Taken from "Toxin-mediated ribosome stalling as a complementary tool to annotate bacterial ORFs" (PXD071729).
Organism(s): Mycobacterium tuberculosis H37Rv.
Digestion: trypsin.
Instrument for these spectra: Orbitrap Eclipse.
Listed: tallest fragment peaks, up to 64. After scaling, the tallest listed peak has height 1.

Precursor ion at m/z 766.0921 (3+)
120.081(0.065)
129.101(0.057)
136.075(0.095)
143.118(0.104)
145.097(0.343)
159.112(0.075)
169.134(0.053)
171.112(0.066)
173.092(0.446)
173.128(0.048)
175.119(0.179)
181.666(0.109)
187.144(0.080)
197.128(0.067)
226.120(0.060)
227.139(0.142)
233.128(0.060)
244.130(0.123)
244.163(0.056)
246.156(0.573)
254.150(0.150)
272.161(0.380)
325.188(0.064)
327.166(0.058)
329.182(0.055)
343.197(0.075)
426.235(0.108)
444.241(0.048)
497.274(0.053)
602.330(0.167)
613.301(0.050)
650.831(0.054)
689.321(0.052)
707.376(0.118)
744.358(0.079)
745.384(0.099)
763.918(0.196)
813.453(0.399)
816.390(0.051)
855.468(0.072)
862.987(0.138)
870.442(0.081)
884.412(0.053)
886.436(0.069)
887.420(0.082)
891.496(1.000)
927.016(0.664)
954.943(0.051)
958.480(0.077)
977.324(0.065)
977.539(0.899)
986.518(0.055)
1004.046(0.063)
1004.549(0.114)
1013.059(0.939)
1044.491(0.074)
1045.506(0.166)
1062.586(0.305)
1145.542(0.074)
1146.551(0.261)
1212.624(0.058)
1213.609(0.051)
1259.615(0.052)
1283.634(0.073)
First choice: TAVATAGVVLIATSARPDQLDAR (0.99)
PTMs: none
Chemical formula: C98H170N30O33
Calculated mass: 2295.2547 Da
Precursor error: -0.1 ppm
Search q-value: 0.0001
Protein: Conserved ATPase (Rv0435c, P96281)
Location: 333-355
Precursor neutral mass: 2295.254 Da
Interpreted peaks:
120.081(0.065) <?>
129.101(0.057) <?>
136.075(0.095) <?>
143.118(0.104) <internal-AV-CO>
145.097(0.343) <a2>
159.112(0.075) <?>
169.134(0.053) <?>
171.112(0.066) <internal-AV>
173.092(0.446) <b2>
173.128(0.048) <?>
175.119(0.179) <y1>
181.666(0.109) <?>
187.144(0.080) <?>
197.128(0.067) <?>
226.120(0.060) <internal-ATA-H2O>
227.139(0.142) <?>
233.128(0.060) <?>
244.130(0.123) <internal-ATA>
244.163(0.056) <a3>
246.156(0.573) <y2>
254.150(0.150) <b3-H2O>
272.161(0.380) <b3>
325.188(0.064) <b4-H2O>
327.166(0.058) <?>
329.182(0.055) <internal-TAGV>
343.197(0.075) <b4>
426.235(0.108) <b5-H2O>
444.241(0.048) <b5>
497.274(0.053) <b6-H2O>
602.330(0.167) <y5>
613.301(0.050) <?>
650.831(0.054) <y12(2+)>
689.321(0.052) <?>
707.376(0.118) <y13(2+)>
744.358(0.079) <?>
745.384(0.099) <?>
763.918(0.196) <y14(2+)>
813.453(0.399) <y15(2+)>
816.390(0.051) <?>
855.468(0.072) <?>
862.987(0.138) <y16(2+)>
870.442(0.081) <?>
884.412(0.053) <?>
886.436(0.069) <?>
887.420(0.082) <?>
891.496(1.000) <y17(2+)>
927.016(0.664) <y18(2+)>
954.943(0.051) <?>
958.480(0.077) <?>
977.324(0.065) <?>
977.539(0.899) <y19(2+)>
986.518(0.055) <?>
1004.046(0.063) <y20-H2O(2+)>
1004.549(0.114) <y20-NH3(2+)>
1013.059(0.939) <y20(2+)>
1044.491(0.074) <?>
1045.506(0.166) <?>
1062.586(0.305) <y21(2+)>
1145.542(0.074) <?>
1146.551(0.261) <?>
1212.624(0.058) <?>
1213.609(0.051) <?>
1259.615(0.052) <?>
1283.634(0.073) <y12-NH3>